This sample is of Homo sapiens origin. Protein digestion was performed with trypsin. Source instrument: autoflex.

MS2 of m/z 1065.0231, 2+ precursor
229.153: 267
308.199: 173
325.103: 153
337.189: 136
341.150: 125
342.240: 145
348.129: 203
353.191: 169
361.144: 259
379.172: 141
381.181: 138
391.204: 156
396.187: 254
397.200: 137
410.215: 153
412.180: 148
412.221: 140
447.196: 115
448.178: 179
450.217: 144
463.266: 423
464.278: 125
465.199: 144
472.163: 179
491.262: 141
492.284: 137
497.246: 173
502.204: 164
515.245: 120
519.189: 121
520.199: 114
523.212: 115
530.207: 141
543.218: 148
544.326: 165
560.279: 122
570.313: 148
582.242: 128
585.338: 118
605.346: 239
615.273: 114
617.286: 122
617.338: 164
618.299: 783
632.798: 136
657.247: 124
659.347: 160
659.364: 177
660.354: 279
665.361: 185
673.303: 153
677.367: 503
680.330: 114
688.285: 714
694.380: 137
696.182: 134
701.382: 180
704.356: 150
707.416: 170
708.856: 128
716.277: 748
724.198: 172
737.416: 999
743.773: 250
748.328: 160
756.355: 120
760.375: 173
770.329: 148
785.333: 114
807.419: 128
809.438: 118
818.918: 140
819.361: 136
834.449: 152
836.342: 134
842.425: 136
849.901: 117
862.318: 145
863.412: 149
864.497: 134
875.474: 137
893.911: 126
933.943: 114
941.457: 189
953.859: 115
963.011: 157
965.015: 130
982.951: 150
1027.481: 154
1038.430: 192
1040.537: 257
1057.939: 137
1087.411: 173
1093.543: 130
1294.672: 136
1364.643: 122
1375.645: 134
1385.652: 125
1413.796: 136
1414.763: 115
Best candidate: APS(ph)PPWPPQGPLSPGPGSLPL (prob. 0.40); none of these (prob. 0.60)
Precursor neutral mass: 2128.032 Da
Peak annotations:
mz,ion
229.153,y2
342.240,y3
502.204,a5
530.207,b5
618.299,b6-H3PO4
688.285,a6
716.277,b6
737.416,y8
1038.430,b9
1294.672,b13-H3PO4
1413.796,y15